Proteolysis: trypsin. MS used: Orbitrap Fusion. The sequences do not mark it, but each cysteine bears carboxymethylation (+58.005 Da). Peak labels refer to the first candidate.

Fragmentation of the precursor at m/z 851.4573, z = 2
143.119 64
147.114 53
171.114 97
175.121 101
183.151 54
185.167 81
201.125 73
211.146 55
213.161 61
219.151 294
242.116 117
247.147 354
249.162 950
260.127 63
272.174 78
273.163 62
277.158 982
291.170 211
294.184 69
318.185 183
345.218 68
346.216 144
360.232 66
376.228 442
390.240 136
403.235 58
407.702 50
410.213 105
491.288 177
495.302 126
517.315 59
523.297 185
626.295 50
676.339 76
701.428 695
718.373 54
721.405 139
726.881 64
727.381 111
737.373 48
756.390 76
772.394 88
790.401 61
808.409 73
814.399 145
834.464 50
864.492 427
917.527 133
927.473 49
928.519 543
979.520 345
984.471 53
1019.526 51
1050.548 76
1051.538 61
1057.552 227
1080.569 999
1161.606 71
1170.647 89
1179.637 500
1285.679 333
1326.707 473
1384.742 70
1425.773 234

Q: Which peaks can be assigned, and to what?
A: 147.11 (y1 +K), 291.17 (y3 +SG), 390.24 (y4 +V), 491.29 (y5 +T), 701.43 (y7 +PL), 864.49 (y8 +Y), 979.52 (y9 +D), 1080.57 (y10 +T), 1179.64 (y11 +V), 1326.71 (y12 +F), 1425.77 (y13 +V), 277.16 (b2 +YI), 376.23 (b3 +V), 523.30 (b4 +F), 249.16 (a2), 495.30 (a4), 183.15 (int. PL-CO), 185.17 (int. IV-CO), 201.13 (int. VT), 211.15 (int. PL), 213.16 (int. IV), 219.15 (int. VF-CO), 247.15 (int. VF), 346.22 (int. VFV), 360.23 (int. IVF)

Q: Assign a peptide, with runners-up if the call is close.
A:
1) YIVFVTDYPLTVSGK [99%]
Probable second peptide in the scan: AVFVDLEPTVIDEVR, charge 2, m/z 851.46; its peaks: 171.11 (b2), 175.12 (y1), 318.19 (b3), 403.24 (y3), 928.52 (y8), 1170.65 (y10), 1285.68 (y11), 1384.74 (y12)